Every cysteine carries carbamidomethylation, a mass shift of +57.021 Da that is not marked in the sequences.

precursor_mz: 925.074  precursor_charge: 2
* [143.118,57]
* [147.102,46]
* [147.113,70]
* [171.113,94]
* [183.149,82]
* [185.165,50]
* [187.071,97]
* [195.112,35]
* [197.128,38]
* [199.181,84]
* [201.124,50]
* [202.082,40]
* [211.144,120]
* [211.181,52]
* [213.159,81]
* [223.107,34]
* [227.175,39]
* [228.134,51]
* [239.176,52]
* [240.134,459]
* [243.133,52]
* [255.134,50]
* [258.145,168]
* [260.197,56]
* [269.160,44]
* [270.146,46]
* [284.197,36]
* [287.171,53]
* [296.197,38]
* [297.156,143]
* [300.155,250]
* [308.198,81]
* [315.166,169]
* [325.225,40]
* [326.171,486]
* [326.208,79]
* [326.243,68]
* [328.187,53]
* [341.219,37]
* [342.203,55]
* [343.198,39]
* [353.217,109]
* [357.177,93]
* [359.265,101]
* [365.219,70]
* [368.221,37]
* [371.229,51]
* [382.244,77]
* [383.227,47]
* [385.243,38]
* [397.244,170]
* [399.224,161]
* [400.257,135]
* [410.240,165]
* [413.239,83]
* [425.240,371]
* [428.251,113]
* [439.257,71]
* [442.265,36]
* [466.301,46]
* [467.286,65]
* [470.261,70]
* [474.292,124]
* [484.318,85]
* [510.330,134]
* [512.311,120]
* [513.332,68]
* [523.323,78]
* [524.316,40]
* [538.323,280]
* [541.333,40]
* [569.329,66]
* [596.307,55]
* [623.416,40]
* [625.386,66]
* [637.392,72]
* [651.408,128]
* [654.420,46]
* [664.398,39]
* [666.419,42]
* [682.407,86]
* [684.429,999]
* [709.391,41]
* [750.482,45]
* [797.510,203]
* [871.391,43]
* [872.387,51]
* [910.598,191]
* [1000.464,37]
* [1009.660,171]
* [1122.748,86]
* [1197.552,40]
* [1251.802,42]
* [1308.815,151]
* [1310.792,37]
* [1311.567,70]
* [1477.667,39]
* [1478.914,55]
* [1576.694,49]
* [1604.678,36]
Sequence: GSLIGIGEIVLLPLDVLK, 0.99
Modifications: none; Molecular formula: C87H153N19O24; Share of listed intensity explained: 59%; Bond coverage: 14 of 17; Precursor neutral mass: 1848.133 Da; Residues the ladder does not order: G1-L3, P13-L14
Assignments: y1 at 147.11 | internal GIG at 228.13 | b3-H2O at 240.13 | b3 at 258.15 | y2 at 260.20 | internal LIG at 284.20 | internal IGE at 300.16 | internal PLD at 326.17 | internal IVL at 326.24 | internal LDV at 328.19 | internal IGIG at 341.22 | internal EIV at 342.20 | b4-H2O at 353.22 | internal GIGE at 357.18 | y3 at 359.27 | b4 at 371.23 | internal GEIV at 399.22 | a5 at 400.26 | b5-H2O at 410.24 | internal IGEI at 413.24 | internal PLDV at 425.24 | b5 at 428.25 | internal LPLD at 439.26 | y4 at 474.29 | b6-H2O at 523.32 | internal PLDVL at 538.32 | b6 at 541.33 | y6-H2O at 666.42 | y6 at 684.43 | b8-H2O at 709.39 | y7 at 797.51 | y8 at 910.60 | y9 at 1009.66 | y10 at 1122.75 | y11 at 1251.80 | y12 at 1308.82 | y14 at 1478.91

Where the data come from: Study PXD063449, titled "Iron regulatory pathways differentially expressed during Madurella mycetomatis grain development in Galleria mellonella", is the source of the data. The origin of the sample is Madurella mycetomatis. Conditions of this sample: strain: MM55; material: mycelia; treatment: iron limitation; time: 7 days; medium: iron-deplete yeast nitrogen base with glucose and glutamine, pH 6.5; extract: SDS lysate, FASP tryptic digest. Proteins were digested with trypsin. Instrument and fragmentation method: Q Exactive, HCD.